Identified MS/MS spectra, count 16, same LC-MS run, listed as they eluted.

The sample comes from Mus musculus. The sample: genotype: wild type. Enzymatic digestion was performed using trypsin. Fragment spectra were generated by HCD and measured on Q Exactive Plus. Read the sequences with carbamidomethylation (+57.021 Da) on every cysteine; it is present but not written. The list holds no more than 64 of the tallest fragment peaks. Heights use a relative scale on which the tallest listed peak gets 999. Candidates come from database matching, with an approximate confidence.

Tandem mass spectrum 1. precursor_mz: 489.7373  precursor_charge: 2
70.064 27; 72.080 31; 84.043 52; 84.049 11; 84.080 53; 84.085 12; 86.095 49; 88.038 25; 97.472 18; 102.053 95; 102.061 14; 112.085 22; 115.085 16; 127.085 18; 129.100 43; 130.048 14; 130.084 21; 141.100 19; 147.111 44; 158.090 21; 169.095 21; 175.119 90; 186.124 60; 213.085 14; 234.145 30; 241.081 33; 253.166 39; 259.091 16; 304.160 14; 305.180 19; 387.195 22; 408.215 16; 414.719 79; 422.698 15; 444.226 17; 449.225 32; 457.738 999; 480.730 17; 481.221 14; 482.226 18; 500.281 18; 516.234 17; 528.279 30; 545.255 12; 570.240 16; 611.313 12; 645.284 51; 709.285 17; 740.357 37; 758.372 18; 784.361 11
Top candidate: LREEM(+15.99)ER
Probability correct: 0.90
Alternatives: none in contention
Order not fixed by the main ion series: L1-R2
Assignments:
immonium E-H2O 84.043
immonium L/I 86.095
immonium E 102.053
immonium R-NH3 112.085
y1-NH3 158.090
y1 175.119
b2-NH3 253.166
y2 304.160
y3-CH4SO 387.195
p-CH4SO++ 457.738
p-H2O++ 480.730
p-NH3++ 481.221
a4 500.281
b4 528.279
b5-CH4SO 611.313
y5-CH4SO 645.284
y5 709.285
b6-CH4SO 740.357

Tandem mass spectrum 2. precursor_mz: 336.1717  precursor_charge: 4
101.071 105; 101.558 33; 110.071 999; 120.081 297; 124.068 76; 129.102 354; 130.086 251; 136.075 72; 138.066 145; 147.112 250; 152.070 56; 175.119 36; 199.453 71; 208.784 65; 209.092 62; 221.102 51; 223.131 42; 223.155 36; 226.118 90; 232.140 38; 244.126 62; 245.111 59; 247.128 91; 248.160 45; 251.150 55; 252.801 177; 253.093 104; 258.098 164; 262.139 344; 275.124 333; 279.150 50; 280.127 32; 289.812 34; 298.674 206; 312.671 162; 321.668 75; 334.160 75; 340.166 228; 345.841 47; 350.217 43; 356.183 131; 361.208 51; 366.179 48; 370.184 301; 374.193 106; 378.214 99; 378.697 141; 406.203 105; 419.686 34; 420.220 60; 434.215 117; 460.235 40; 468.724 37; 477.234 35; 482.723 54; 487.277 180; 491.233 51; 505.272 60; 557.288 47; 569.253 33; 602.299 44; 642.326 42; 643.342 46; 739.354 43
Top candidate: HHVLHDQNVDK
Probability correct: 0.99
Alternatives: none in contention
Order not fixed by the main ion series: none
Assignments:
immonium Q 101.071
immonium H 110.071
y1-H2O 129.102
y1-NH3 130.086
b2++ 138.066
y1 147.112
b5+++ 208.784
int LH-CO 223.155
y2-H2O 244.126
y2-NH3 245.111
b6+++ 247.128
int LH 251.150
int HD 253.093
y2 262.139
b2 275.124
b7+++ 289.812
b5++ 312.671
int HVL 350.217
b3-H2O 356.183
y3 361.208
int LHD 366.179
b6++ 370.184
b3 374.193
y7-NH3++ 419.686
b7++ 434.215
b8-NH3++ 482.723
b4 487.277
b8++ 491.233

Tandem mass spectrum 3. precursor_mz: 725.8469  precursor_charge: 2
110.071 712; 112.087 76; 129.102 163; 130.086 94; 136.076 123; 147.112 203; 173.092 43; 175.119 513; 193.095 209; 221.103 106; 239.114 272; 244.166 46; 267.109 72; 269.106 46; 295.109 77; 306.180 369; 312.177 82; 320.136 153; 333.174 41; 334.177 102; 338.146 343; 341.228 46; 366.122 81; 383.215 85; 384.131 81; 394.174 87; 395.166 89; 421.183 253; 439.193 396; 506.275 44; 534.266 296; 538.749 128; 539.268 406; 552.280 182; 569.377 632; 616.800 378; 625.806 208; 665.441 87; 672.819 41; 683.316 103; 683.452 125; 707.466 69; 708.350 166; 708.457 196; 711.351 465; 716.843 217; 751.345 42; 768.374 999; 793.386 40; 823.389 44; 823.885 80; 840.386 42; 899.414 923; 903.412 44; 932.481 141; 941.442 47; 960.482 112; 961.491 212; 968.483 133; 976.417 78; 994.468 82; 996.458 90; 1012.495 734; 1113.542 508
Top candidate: AEHTLMGPGGSTHR
Probability correct: 0.99
Alternatives: none in contention
Order not fixed by the main ion series: A1-E2, P8-T12
Assignments:
immonium H 110.071
immonium R-NH3 112.087
a2 173.092
y1 175.119
int HT-H2O 221.103
int HT 239.114
int EH 267.109
y2 312.177
b3-H2O 320.136
b3 338.146
b4-H2O 421.183
b4 439.193
b5-H2O 534.266
y5-H2O 539.268
b5 552.280
y12-H2O++ 616.800
y12++ 625.806
b6 683.316
y7 711.351
p-H2O++ 716.843
y8-NH3 751.345
y8 768.374
y9 899.414
y10 1012.495
y11 1113.542

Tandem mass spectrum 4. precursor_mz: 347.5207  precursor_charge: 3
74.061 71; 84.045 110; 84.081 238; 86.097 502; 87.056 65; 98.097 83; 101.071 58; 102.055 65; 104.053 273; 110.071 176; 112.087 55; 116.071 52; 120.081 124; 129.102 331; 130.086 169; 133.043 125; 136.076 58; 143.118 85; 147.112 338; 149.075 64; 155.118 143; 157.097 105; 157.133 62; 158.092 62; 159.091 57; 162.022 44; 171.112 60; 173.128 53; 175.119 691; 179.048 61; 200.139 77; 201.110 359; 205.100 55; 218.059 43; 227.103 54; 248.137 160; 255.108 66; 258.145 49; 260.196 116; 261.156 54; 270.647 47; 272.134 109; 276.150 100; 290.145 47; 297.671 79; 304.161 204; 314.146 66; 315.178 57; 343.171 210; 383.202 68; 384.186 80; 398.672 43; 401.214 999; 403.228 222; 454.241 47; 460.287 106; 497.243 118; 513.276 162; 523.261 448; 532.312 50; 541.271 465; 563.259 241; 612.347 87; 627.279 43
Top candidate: DRAPTVPER
Probability correct: 0.99
Alternatives: none in contention
Order not fixed by the main ion series: D1-R2, P4-T5
Assignments:
immonium T 74.061
immonium E-H2O 84.045
immonium E 102.055
immonium R-NH3 112.087
y1-NH3 158.092
y1 175.119
y3++ 201.110
int PE 227.103
b2-NH3 255.108
b2 272.134
y2 304.161
a3 315.178
b3 343.171
y3-H2O 383.202
y3-NH3 384.186
y3 401.214
a5 513.276
b5-H2O 523.261
b5 541.271

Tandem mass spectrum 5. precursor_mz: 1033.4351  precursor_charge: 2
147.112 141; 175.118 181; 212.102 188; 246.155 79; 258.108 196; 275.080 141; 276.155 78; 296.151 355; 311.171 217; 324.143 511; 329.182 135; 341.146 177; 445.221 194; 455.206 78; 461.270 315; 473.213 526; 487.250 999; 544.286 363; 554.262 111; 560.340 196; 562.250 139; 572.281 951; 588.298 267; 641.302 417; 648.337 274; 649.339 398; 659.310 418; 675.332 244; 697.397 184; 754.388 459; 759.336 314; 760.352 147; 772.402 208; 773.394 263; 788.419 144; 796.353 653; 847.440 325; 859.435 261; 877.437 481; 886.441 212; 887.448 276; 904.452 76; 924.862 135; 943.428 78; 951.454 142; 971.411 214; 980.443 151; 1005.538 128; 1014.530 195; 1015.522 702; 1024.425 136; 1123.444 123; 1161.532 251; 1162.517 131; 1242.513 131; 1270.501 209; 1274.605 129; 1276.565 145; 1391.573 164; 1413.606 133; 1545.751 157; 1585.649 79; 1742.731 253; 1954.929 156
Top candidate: HWTGADCGTHFPHNDDAK
Probability correct: 0.90
Alternatives: none in contention
Order not fixed by the main ion series: H1-W2, T3-H10, P12-H13, N14-D16
Assignments:
y1 147.112
a2 296.151
b2 324.143
y5 562.250
y7 796.353
b16++ 924.862
y8 943.428
p-H2O++ 1024.425
b10 1123.444
a11 1242.513
b11 1270.501
y16 1742.731

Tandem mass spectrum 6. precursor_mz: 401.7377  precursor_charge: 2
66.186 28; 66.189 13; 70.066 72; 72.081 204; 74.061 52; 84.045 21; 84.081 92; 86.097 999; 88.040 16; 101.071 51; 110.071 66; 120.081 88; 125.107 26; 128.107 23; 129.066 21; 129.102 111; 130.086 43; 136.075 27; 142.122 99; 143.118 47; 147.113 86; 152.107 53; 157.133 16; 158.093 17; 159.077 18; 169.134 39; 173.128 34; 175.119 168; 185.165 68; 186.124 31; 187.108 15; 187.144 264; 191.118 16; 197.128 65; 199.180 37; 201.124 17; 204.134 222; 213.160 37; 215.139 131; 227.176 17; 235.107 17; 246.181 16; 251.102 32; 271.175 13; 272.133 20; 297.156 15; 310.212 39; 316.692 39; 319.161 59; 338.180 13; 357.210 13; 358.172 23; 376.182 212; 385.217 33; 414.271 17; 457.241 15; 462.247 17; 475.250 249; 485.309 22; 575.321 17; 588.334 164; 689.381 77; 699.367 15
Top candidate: LTIVGDGK
Probability correct: 0.99
Alternatives: none in contention
Order not fixed by the main ion series: none
Assignments:
immonium V 72.081
immonium T 74.061
immonium K-NH3 84.081
immonium L/I 86.097
immonium D 88.040
y1-H2O 129.102
y1-NH3 130.086
y1 147.113
int IV-CO 185.165
y2-H2O 186.124
y2-NH3 187.108
a2 187.144
b2-H2O 197.128
y2 204.134
int IV 213.160
b2 215.139
b3-H2O 310.212
y3 319.161
y4-H2O 358.172
y4 376.182
y5-H2O 457.241
y5 475.250
y6 588.334
y7 689.381

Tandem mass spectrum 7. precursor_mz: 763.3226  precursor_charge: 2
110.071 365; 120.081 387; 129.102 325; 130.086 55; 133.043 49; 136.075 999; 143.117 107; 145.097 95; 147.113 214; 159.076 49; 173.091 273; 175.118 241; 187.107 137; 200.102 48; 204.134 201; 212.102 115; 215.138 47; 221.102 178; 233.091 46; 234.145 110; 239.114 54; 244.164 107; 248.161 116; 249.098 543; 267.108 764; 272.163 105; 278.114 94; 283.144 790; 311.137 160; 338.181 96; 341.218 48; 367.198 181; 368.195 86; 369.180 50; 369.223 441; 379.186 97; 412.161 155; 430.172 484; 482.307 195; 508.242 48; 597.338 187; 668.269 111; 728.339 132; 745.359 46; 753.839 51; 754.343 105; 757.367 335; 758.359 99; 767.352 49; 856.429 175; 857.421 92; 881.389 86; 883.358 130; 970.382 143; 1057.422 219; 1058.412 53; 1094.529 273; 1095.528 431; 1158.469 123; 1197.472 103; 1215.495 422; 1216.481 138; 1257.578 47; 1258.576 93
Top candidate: YFGTSSSQCMETK
Probability correct: 0.99
Alternatives: none in contention
Order not fixed by the main ion series: Y1-F2, S7-Q8, M10-E11
Assignments:
immonium F 120.081
y1-H2O 129.102
y1-NH3 130.086
immonium C(cam) 133.043
immonium Y 136.075
y1 147.113
y2 248.161
a2 283.144
b2 311.137
y4 508.242
y5 668.269
y7 883.358
y8 970.382
y9 1057.422
y10 1158.469
y11-H2O 1197.472
y11 1215.495
Probable second peptide in the scan: EHYPNGVCTVYGK (2+), giving y2 204.134, b2 267.108, y3 367.198, b3 430.172, y10 1094.529, y11 1257.578

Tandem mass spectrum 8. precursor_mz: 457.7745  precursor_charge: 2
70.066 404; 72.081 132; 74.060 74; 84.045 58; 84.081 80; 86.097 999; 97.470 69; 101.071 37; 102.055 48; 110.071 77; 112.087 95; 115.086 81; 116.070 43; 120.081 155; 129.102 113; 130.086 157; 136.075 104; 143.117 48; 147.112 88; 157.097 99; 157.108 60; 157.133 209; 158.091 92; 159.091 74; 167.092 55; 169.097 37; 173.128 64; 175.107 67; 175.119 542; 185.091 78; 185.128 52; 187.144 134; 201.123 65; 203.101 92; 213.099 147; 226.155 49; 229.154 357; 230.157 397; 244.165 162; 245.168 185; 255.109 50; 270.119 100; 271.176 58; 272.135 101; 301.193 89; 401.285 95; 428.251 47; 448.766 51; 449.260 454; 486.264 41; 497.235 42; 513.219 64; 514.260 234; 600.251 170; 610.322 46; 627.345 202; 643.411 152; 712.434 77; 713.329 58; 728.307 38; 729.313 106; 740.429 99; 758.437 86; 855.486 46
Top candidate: RDLEIIR
Probability correct: 0.99
Alternatives: none in contention
Order not fixed by the main ion series: L3-E4
Assignments:
immonium E-H2O 84.045
immonium L/I 86.097
immonium E 102.055
immonium R-NH3 112.087
y1-H2O 157.108
y1-NH3 158.091
y1 175.119
b2-NH3 255.109
y2-NH3 271.176
b2 272.135
y3 401.285
p-H2O++ 448.766
p-NH3++ 449.260
a4 486.264
b4-NH3 497.235
b4 514.260
b5-NH3 610.322
b5 627.345
y5 643.411
a6 712.434
b6 740.429
y6 758.437

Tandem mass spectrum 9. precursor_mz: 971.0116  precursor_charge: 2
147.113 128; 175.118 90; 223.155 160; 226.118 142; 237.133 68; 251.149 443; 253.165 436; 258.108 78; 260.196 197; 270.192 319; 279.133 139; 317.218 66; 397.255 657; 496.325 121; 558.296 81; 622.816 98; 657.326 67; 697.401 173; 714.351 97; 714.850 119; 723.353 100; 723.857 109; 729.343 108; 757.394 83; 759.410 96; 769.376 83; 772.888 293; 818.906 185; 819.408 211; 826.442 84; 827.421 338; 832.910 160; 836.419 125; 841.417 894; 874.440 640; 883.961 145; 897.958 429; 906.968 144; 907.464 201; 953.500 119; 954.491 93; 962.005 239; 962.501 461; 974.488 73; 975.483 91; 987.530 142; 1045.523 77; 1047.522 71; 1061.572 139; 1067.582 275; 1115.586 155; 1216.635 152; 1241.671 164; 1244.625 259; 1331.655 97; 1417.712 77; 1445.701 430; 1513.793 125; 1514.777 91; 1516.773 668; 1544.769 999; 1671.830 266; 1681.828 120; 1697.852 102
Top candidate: LRPQTYDLQESNVHLK
Probability correct: 0.99
Alternatives: none in contention
Order not fixed by the main ion series: L1-R2, P3-Q4, T5-Y6
Assignments:
y1 147.113
int HL-CO 223.155
int PQ 226.118
int VH 237.133
int HL 251.149
b2-NH3 253.165
int QE 258.108
y2 260.196
b2 270.192
y3 397.255
y4 496.325
b9++ 558.296
b10++ 622.816
b11-H2O++ 657.326
y6 697.401
b12-H2O++ 714.351
b12-H2O++ 13C 714.850
b12++ 723.353
y12++ 723.857
b6 759.410
b13++ 772.888
y7 826.442
y14-H2O++ 827.421
b14-NH3++ 832.910
y14++ 836.419
b14++ 841.417
b7 874.440
b15++ 897.958
y8 954.491
p-H2O++ 962.005
p-NH3++ 962.501
b8 987.530
y9 1067.582
b9 1115.586
a10 1216.635
b10 1244.625
b11 1331.655
a12 1417.712
b12 1445.701
a13 1516.773
b13 1544.769
y14 1671.830
b14 1681.828

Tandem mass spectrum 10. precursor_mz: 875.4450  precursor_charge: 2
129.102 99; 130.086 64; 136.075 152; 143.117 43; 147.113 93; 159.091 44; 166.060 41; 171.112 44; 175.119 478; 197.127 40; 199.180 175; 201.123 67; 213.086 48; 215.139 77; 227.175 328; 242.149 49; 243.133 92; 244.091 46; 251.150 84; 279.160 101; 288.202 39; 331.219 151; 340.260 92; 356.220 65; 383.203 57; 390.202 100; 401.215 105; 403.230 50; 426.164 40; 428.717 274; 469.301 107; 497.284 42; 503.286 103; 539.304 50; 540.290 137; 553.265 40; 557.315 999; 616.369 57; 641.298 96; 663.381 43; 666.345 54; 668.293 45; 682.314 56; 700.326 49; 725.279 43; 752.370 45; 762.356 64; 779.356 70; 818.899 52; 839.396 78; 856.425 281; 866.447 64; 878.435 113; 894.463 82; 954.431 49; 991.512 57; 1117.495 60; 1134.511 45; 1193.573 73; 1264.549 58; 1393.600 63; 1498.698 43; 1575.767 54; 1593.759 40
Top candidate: LLIEFYDSPDPERR
Probability correct: 0.99
Alternatives: none in contention
Order not fixed by the main ion series: Y6-D7, S8-D10, P11-E12
Assignments:
immonium Y 136.075
y1 175.119
a2 199.180
int PD 213.086
int IE-CO 215.139
b2 227.175
int IE 243.133
y2 331.219
b3 340.260
int LIE 356.220
int PER 383.203
int IEF 390.202
int FYD 426.164
y7++ 428.717
b4 469.301
int LIEF 503.286
y4-H2O 539.304
y4-NH3 540.290
int IEFY 553.265
y4 557.315
b5 616.369
y10++ 641.298
y6-NH3 752.370
y12++ 762.356
y13++ 818.899
y7-NH3 839.396
y7 856.425
b7 894.463
y8-NH3 954.431
y9-NH3 1117.495
y9 1134.511
b10 1193.573
y10-NH3 1264.549
y11-NH3 1393.600
b13 1575.767

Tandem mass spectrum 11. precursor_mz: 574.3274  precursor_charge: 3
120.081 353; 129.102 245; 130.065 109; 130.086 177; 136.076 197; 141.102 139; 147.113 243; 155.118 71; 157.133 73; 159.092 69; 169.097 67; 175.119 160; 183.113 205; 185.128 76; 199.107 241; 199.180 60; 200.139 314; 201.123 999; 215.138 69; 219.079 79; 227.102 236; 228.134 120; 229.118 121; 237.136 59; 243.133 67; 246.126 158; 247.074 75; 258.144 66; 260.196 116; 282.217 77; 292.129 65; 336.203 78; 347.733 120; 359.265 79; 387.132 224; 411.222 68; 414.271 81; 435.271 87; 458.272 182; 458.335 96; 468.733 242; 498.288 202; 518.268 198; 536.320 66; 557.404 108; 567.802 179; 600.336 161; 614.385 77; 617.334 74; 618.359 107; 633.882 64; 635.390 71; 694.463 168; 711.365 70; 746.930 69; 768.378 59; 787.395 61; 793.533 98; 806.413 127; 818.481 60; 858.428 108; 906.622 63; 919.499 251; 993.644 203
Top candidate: DLPECISLVHVVVLK
Probability correct: 0.99
Alternatives: none in contention
Order not fixed by the main ion series: D1-L2, P3-E4, C5-I6, S7-L8
Assignments:
y1-H2O 129.102
y1-NH3 130.086
y1 147.113
a2 201.123
b2 229.118
y2 260.196
int VHV 336.203
y6++ 347.733
y3 359.265
int PEC 387.132
int VHVV 435.271
y4 458.335
y13+++ 498.288
y5 557.404
y11++ 633.882
y6 694.463
y13++ 746.930
y7 793.533
y9 993.644

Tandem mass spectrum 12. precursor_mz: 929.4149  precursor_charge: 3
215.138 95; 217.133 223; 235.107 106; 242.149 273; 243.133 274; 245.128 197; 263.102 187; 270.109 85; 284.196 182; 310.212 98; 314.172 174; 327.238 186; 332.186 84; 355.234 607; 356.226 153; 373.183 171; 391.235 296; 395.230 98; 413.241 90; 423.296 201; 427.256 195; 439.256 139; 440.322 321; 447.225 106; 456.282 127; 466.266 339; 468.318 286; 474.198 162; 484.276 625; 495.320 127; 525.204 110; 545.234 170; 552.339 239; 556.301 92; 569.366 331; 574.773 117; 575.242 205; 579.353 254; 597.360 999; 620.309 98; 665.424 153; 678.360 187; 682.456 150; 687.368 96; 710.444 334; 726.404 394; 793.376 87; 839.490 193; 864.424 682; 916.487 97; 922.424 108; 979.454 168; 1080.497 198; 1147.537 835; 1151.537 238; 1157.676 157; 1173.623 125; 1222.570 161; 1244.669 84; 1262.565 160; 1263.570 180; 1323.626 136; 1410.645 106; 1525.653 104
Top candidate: GDPFQSDPFSEQQTAATDPFGGDPFK
Probability correct: 0.90
Alternatives: none in contention
Order not fixed by the main ion series: G1-P3, F4-Q5, S6-Q13, P19-F20, G21-D23, P24-K26
Assignments:
b3 270.109
y3 391.235
b5 545.234
y6 620.309
y8 864.424
y9 979.454
y10 1080.497
y11 1151.537
y12 1222.570
y13 1323.626

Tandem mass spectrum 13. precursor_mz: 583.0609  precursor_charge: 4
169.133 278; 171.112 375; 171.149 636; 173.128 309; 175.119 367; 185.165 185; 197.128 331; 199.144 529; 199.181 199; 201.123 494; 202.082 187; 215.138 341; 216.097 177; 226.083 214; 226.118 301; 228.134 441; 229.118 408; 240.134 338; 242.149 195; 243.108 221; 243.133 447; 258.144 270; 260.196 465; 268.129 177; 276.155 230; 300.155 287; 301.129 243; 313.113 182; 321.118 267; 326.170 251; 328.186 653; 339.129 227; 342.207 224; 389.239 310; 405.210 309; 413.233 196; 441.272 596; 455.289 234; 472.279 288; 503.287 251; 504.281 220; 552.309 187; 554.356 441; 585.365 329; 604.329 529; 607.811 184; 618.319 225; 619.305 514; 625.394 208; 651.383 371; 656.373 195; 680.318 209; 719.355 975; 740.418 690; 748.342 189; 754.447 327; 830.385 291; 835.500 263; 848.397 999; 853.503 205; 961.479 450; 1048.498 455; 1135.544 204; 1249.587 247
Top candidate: VVELLADIVQNSSLEDSQIEK
Probability correct: 0.99
Alternatives: none in contention
Order not fixed by the main ion series: V9-Q10, S17-Q18, E20-K21
Assignments:
a2 171.149
int SL-CO 173.128
b2 199.144
int SL 201.123
int NS 202.082
int EL-CO 215.138
int SQ 216.097
int VQ 228.134
int VE 229.118
int QI 242.149
int QN 243.108
int EL 243.133
y2-H2O 258.144
y2 276.155
int LAD 300.155
b3 328.186
y3 389.239
b4 441.272
int VELL 455.289
b5 554.356
y5 604.329
b6 625.394
y12-H2O++ 680.318
y6 719.355
b7 740.418
y7-H2O 830.385
y7 848.397
b8 853.503
y8 961.479
y10 1135.544
y11 1249.587

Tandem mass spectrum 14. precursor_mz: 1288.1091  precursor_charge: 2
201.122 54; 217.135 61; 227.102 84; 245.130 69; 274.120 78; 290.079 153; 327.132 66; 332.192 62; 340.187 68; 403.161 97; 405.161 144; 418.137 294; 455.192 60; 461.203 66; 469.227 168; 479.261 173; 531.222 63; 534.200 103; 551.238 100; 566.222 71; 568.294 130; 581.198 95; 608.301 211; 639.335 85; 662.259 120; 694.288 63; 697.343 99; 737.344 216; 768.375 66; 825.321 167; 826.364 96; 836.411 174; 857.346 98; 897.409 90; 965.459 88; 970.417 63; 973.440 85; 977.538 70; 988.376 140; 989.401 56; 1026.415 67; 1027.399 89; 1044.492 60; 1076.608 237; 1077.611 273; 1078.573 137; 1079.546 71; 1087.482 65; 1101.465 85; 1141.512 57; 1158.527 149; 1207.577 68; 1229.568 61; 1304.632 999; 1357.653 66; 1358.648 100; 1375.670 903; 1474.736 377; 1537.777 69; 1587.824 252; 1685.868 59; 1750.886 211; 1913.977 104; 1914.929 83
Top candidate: MLCEQYYLVAPELEVEEFNAK
Probability correct: 0.99
Alternatives: none in contention
Order not fixed by the main ion series: M1-L2, E12-L13, N19-K21
Assignments:
y2-NH3 201.122
a2 217.135
int PE 227.102
b2 245.130
int LC 274.120
int CE 290.079
int YY 327.132
y3 332.192
int PEL 340.187
int LCE 403.161
b3 405.161
int CEQ 418.137
int QYY 455.192
int PELE 469.227
y4 479.261
int LCEQ 531.222
b4 534.200
int PELEV 568.294
int CEQY 581.198
y5 608.301
b5 662.259
y6 737.344
b6 825.321
y7 836.411
y8 965.459
b7 988.376
b8 1101.465
y10 1207.577
y11 1304.632
y12-H2O 1357.653
y12-NH3 1358.648
y12 1375.670
y13 1474.736
y14 1587.824
y15 1750.886

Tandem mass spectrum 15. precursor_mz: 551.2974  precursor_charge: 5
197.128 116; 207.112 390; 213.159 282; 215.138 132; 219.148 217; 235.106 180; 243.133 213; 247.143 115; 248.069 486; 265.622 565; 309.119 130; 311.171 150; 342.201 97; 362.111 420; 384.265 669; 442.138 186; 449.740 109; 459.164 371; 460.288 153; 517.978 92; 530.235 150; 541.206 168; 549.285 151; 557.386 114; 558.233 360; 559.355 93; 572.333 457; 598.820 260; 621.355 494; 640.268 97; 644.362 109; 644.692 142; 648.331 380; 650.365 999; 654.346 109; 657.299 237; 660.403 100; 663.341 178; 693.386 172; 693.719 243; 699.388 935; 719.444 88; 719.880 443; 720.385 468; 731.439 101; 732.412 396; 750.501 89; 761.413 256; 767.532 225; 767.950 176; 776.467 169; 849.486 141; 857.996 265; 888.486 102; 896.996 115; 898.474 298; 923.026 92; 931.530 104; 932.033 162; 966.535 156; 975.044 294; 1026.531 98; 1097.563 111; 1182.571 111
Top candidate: SCNPVVFSFYNYLRTHPLLIRR
Probability correct: 0.99
Alternatives: none in contention
Order not fixed by the main ion series: S1-C2, Y12-H16, P17-L18, L19-R22
Assignments:
int PV 197.128
int FS-CO 207.112
int VF-CO 219.148
int FS 235.106
int VF 247.143
b2 248.069
int NPV 311.171
b3 362.111
y6++ 384.265
b4-NH3 442.138
b4 459.164
y12+++ 517.978
a5 530.235
b5-NH3 541.206
y4 557.386
b5 558.233
y13+++ 572.333
y14+++ 621.355
y15+++ 650.365
b6 657.299
y16+++ 699.388
y11++ 719.444
y17+++ 732.412
y6-NH3 750.501
y12-NH3++ 767.950
y12++ 776.467
y13-NH3++ 849.486
y13++ 857.996
y14++ 931.530
y14++ 13C 932.033
y15-NH3++ 966.535
y15++ 975.044

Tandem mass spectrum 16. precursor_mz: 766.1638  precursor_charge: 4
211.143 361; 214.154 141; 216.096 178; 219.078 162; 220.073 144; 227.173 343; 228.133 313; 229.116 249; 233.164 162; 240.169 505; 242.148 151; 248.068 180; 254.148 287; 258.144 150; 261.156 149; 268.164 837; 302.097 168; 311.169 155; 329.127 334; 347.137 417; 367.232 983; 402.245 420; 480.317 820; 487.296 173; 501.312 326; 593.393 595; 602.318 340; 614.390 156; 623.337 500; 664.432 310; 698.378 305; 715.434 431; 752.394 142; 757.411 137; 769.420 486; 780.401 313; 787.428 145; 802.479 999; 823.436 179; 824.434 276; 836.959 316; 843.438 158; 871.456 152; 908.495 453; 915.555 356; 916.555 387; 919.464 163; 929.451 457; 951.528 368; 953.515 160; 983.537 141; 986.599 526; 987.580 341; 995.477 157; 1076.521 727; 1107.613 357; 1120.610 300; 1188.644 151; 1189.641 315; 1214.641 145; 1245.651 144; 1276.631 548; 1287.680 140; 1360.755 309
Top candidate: CSVALLFRQLGITNVLSLFCAALTEHK
Probability correct: 0.90
Alternatives: none in contention
Order not fixed by the main ion series: C1-S2, A4-L10, I12-N14, S17-L18, A22-K27
Assignments:
a2 220.073
b2 248.068
int SVA 258.144
b3-H2O 329.127
b3 347.137
b11++ 623.337
y6 698.378
y7-NH3 752.394
y7 769.420
b14++ 787.428
b15++ 836.959
y15-H2O++ 843.438
y8 929.451
y9 1076.521
b10 1188.644
b11 1245.651
y11 1276.631